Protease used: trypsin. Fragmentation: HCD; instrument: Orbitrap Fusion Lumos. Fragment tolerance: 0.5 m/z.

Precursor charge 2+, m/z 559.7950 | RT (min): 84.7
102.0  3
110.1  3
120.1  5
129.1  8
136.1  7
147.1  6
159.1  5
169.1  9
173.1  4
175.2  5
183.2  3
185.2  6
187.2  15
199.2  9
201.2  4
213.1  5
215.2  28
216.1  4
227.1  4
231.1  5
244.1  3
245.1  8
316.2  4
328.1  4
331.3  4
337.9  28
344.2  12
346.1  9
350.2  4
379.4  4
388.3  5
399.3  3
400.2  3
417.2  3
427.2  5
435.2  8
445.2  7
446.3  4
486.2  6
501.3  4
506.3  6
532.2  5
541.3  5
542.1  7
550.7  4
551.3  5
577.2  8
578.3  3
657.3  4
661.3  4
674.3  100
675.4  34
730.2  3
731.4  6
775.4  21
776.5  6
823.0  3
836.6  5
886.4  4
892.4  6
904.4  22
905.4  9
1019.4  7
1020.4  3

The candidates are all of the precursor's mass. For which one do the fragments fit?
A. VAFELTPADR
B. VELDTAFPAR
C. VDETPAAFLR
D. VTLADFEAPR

Which one? C, VDETPAAFLR.

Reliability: 99%
Marked peaks: y1 (175.2), y3 (435.2), y4 (506.3), y5 (577.2), y6 (674.3), y6^2 (337.9), y7 (775.4), y8 (904.4), y9 (1019.4), b2 (215.2), b3 (344.2), b4 (445.2), b5 (542.1), y8-18 (886.4), b4-18 (427.2), a2 (187.2), a3 (316.2), imm F (120.1), y5 M+1 (578.3), y6 M+1 (675.4), y7 M+1 (776.5), y8 M+1 (905.4), y9 M+1 (1020.4)